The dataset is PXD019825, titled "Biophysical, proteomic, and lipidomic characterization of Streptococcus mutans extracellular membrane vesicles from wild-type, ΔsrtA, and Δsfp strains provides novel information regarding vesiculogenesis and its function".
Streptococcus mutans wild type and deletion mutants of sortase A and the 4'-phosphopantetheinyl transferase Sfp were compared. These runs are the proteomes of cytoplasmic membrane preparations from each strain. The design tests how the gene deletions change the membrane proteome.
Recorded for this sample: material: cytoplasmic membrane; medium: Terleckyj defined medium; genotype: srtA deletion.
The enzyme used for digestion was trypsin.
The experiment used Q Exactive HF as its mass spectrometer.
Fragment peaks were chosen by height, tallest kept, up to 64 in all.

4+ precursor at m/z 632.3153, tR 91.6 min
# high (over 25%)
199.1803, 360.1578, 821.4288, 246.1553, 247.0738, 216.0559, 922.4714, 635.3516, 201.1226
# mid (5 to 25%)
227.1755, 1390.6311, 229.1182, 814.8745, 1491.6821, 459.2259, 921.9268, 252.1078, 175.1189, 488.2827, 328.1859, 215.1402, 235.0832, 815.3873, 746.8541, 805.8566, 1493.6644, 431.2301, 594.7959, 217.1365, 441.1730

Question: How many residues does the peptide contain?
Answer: It has 21 residues.

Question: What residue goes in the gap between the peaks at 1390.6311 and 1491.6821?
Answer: The gap comes to 101.0510. The residue that fits is threonine (T), residue mass 101.0477.

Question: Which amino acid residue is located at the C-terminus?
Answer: It is arginine (R).

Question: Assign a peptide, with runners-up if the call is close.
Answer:
1) IIMDLVVNHTSDEHTWFIEAR - near certain, 99%

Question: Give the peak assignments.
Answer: y1 175.1189; a2 199.1803; int. DL-CO 201.1226; b2 227.1755; int. DL 229.1182; y2 246.1553; int. MD 247.0738; int. NH 252.1078; int. DLV 328.1859; int. IMD 360.1578; int. HTSD 441.1730; int. MDLV 459.2259; y4 488.2827; y9^2+ 594.7959; y5 635.3516; y13^2+ 814.8745; y6 821.4288; y7 922.4714; y11 1390.6311; y12 1491.6821